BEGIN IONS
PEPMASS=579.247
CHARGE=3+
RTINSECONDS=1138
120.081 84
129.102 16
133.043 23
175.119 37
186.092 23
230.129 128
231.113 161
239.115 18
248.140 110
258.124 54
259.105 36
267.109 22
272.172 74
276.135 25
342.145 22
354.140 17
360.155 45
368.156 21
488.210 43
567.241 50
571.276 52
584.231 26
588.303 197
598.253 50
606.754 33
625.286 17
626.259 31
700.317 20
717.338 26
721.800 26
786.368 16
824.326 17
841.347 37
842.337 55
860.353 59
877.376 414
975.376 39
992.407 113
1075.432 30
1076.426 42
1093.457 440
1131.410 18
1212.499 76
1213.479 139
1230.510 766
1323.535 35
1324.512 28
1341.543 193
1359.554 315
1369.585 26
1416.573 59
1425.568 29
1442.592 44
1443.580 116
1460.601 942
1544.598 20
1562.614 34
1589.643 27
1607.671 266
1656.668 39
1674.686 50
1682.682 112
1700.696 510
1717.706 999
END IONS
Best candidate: QFTEHTDC[Carbamidomethyl]EC[Carbamidomethyl]RPR
Conf.: 99%
Mods: carbamidomethylation on C8 and carbamidomethylation on C10 | Formula: C69H106N24O25S2 | Monoisotopic mass: 1734.7202 Da | Explained intensity: 67% | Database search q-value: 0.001 | From protein: BATXVEGF2 (A0A1L8D651) | Termini: one end was not made by the enzyme | Residues whose order the peaks leave open: C8-E9, C10-R11
Fragment assignments:
* 175.119 = y1
* 272.172 = y2
* 588.303 = y4
* 877.376 = y6
* 992.407 = y7
* 1093.457 = y8
* 1230.510 = y9
* 1359.554 = y10
* 1460.601 = y11
* 1607.671 = y12
* 276.135 = b2
* 571.276 = y4-NH3
* 700.317 = y5-NH3
* 860.353 = y6-NH3
* 975.376 = y7-NH3
* 1075.432 = y8-H2O
* 1076.426 = y8-NH3
* 1212.499 = y9-H2O
* 1213.479 = y9-NH3
* 606.754 = y9-H2O²⁺
* 1341.543 = y10-H2O
* 1442.592 = y11-H2O
* 1443.580 = y11-NH3
* 721.800 = y11-H2O²⁺
* 258.124 = b2-H2O
* 259.105 = b2-NH3
* 360.155 = b3-NH3
* 488.210 = b4-H2O
* 626.259 = b5-NH3
* 841.347 = b7-H2O
* 842.337 = b7-NH3
* 1131.410 = b9-NH3
* 1544.598 = b12-NH3
* 248.140 = a2
* 239.115 = int(HT)
* 267.109 = int(EH)
* 354.140 = int(HTD)
* 368.156 = int(TEH)
* 120.081 = Imm-F
* 133.043 = Imm-C(cam)

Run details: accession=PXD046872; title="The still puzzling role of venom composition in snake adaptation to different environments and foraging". Venoms from five sympatric pit viper species (Bothrocophias hyoprora, Bothrops taeniatus, Bothrops bilineatus smaragdinus, Bothrops brazili, Bothrops atrox) collected in the wild in the Amazon rainforest were compared. The aim was to see whether venom composition relates to arboreal versus terrestrial habitat or to species dispersal. Venom gland transcriptomes served as the database for shotgun proteomics of venoms pooled per species, each injected three times. Sample conditions: material: venom (pooled per species); extract: in-solution tryptic digest (FASP); setting: wild-caught, Amazon rainforest. The proteins underwent trypsin digestion. The measurements were made on Orbitrap Exploris 480.